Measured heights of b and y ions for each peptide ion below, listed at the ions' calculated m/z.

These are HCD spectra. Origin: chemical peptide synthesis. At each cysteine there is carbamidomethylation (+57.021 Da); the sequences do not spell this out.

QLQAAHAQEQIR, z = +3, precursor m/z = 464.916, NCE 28
175.1190|21 [y1]
242.1499|11 [b2]
288.2030|8 [y2]
337.1850|8 [y5²⁺]
416.2616|11 [y3]
441.2330|65 [y7²⁺]
476.7516|42 [y8²⁺]
512.2701|100 [y9²⁺]
545.3042|16 [y4]
553.2729|9 [b10²⁺]
576.2994|49 [y10²⁺]
632.8415|14 [y11²⁺]
673.3628|33 [y5]
744.3999|43 [y6]

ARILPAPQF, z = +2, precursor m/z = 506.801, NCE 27
166.0863|23 [y1]
276.1868|3 [b5²⁺]
294.1448|2 [y2]
311.7054|2 [b6²⁺]
360.2318|6 [b7²⁺]
391.1976|25 [y3]
424.2610|2 [b8²⁺]
454.3136|15 [b4]
462.2347|1 [y4]
551.3664|2 [b5]
559.2875|4 [y5]
622.4035|100 [b6]
719.4563|1 [b7]
847.5148|14 [b8]

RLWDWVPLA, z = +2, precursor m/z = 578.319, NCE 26
203.1390|3 [y2]
270.1924|1 [b2]
300.1918|60 [y3]
379.1927|3 [b5²⁺]
399.2602|2 [y4]
428.7269|4 [b6²⁺]
456.2718|1 [b3]
477.2532|3 [b7²⁺]
571.2987|5 [b4]
757.3780|15 [b5]
856.4464|100 [b6]
1066.5833|1 [b8]

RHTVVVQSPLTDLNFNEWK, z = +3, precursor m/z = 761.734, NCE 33
147.1128|31 [y1]
247.6453|7 [b4²⁺]
297.1795|19 [b5²⁺]
333.1921|29 [y2]
346.7137|12 [b6²⁺]
410.7430|35 [b7²⁺]
454.2591|32 [b8²⁺]
494.2834|39 [b4]
502.7854|10 [b9²⁺]
576.2776|25 [y4]
593.3518|100 [b5]
667.3647|12 [b12²⁺]
688.8459|19 [y11²⁺]
692.4202|88 [b6]
723.3461|31 [y5]
820.4788|52 [b7]
837.3890|38 [y6]
907.5108|97 [b8]
950.4730|31 [y7]
1065.5000|40 [y8]
1166.5476|64 [y9]
1279.6317|25 [y10]
1376.6844|31 [y11]
1463.7166|9 [y12]

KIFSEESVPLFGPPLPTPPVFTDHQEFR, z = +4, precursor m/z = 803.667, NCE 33
175.1190|4 [y1]
226.1186|1 [y3²⁺]
242.1863|2 [b2]
322.1874|7 [y2]
358.6774|4 [y5²⁺]
389.2547|1 [b3]
451.2299|2 [y3]
458.2263|3 [y11³⁺]
466.7147|1 [y7²⁺]
509.2662|1 [b9²⁺]
524.2598|3 [y13³⁺]
540.2489|3 [y8²⁺]
579.2885|4 [y4]
589.7831|1 [y9²⁺]
594.3054|1 [y15³⁺]
626.6563|44 [y16³⁺]
638.3094|8 [y10²⁺]
667.8531|1 [b12²⁺]
686.8359|100 [y11²⁺]
716.3475|11 [y5]
734.3719|2 [b6]
737.3597|4 [y12²⁺]
764.7319|1 [y20³⁺]
785.8860|21 [y13²⁺]
797.7547|1 [y21³⁺]
821.4039|3 [b7]
831.3744|3 [y6]
842.4281|5 [y14²⁺]
890.9545|6 [y15²⁺]
920.4724|14 [b8]
932.4221|5 [y7]
939.4809|14 [y16²⁺]
967.9916|4 [y17²⁺]
1017.5251|3 [b9]
1041.5258|3 [y18²⁺]
1079.4905|5 [y8]
1130.6093|5 [b10]
1275.6117|5 [y10]
1277.6776|3 [b11]
1334.6991|7 [b12]
1372.6644|10 [y11]
1570.7649|5 [y13]

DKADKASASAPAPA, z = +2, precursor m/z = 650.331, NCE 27
187.1077|100 [y2]
244.1292|2 [b2]
258.1448|3 [y3]
315.1663|1 [b3]
355.1976|19 [y4]
426.2347|3 [y5]
430.1932|2 [b4]
473.2354|3 [b10²⁺]
513.2667|3 [y6]
521.7618|6 [b11²⁺]
557.2804|18 [b12²⁺]
558.2882|2 [b5]
584.3038|1 [y7]
592.8171|2 [y13²⁺]
605.8068|4 [b13²⁺]
629.3253|2 [b6]
671.3359|1 [y8]
716.3574|2 [b7]
787.3945|3 [b8]
870.4680|1 [y10]
874.4265|4 [b9]
945.4636|28 [b10]
985.4949|2 [y11]
1042.5164|2 [b11]
1056.5320|3 [y12]
1113.5535|61 [b12]

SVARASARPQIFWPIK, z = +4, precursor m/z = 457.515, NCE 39
147.1128|37 [y1]
179.1284|1 [y3²⁺]
187.1077|11 [b2]
258.1448|1 [b3]
260.1969|8 [y2]
272.1681|1 [y4²⁺]
357.2496|20 [y3]
414.2459|2 [b4]
448.7567|1 [b9²⁺]
485.2831|1 [b5]
512.7859|17 [b10²⁺]
514.8000|1 [y8²⁺]
543.3289|4 [y4]
547.6509|6 [y14³⁺]
569.3280|10 [b11²⁺]
572.3151|1 [b6]
580.6738|1 [y15³⁺]
628.3691|2 [y10²⁺]
642.8622|100 [b12²⁺]
643.3522|69 [b7]
671.8851|1 [y11²⁺]
690.3973|2 [y5]
707.4037|2 [y12²⁺]
735.9019|2 [b13²⁺]
799.4533|1 [b8]
1137.6487|1 [b11]

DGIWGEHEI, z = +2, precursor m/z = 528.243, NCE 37
132.1019|25 [y1]
173.0557|18 [b2]
286.1397|22 [b3]
398.2034|82 [y3]
472.2191|10 [b4]
527.2460|7 [y4]
584.2675|77 [y5]
770.3468|100 [y6]
883.4308|5 [y7]

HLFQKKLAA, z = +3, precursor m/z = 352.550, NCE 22
161.0921|18 [y2]
251.1503|36 [b2]
265.6867|4 [y5²⁺]
391.7372|18 [b6²⁺]
398.2187|21 [b3]
402.2711|26 [y4]
403.2502|15 [y7²⁺]
448.2793|31 [b7²⁺]
459.7922|29 [y8²⁺]
483.7978|100 [b8²⁺]
526.2772|12 [b4]
530.3661|29 [y5]
654.3722|6 [b5]
658.4246|3 [y6]
782.4672|3 [b6]

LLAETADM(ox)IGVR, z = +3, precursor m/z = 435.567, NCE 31
175.1190|41 [y1]
227.1754|22 [b2]
274.1874|8 [y2]
296.1678|9 [y5²⁺]
298.2125|3 [b3]
331.2088|100 [y3]
353.6812|2 [y6²⁺]
427.2551|2 [b4]
444.2929|56 [y4]
591.3283|10 [y5]
706.3552|13 [y6]
714.3668|4 [b7]
777.3923|6 [y7]
878.4400|2 [y8]

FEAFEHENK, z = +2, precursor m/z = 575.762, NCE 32
147.1128|8 [y1]
261.1557|17 [y2]
264.1323|1 [y4²⁺]
277.1183|98 [b2]
328.6536|1 [y5²⁺]
348.1554|28 [b3]
390.1983|10 [y3]
402.1878|7 [y6²⁺]
437.7063|24 [y7²⁺]
495.2238|1 [b4]
502.2276|12 [y8²⁺]
527.2573|33 [y4]
624.2664|1 [b5]
656.2998|24 [y5]
761.3253|4 [b6]
803.3682|37 [y6]
874.4053|100 [y7]
890.3679|5 [b7]
1003.4479|20 [y8]

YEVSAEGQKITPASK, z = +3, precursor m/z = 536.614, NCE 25
147.1128|2 [y1]
234.1448|1 [y2]
293.1132|34 [b2]
392.1816|3 [b3]
402.2347|3 [y4]
465.2744|2 [y9²⁺]
479.2137|1 [b4]
503.2824|2 [y5]
529.7957|3 [y10²⁺]
565.3142|6 [y11²⁺]
608.8303|35 [y12²⁺]
616.3665|1 [y6]
652.3301|2 [b12²⁺]
658.3644|100 [y13²⁺]
722.8857|21 [y14²⁺]
731.3646|1 [b14²⁺]
929.5414|1 [y9]

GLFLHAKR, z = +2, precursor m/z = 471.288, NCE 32
171.1128|19 [b2]
175.1190|50 [y1]
256.1586|38 [y4²⁺]
312.7007|27 [y5²⁺]
318.1812|35 [b3]
374.2510|30 [y3]
386.2348|51 [y6²⁺]
511.3099|100 [y4]
624.3940|59 [y5]
771.4624|57 [y6]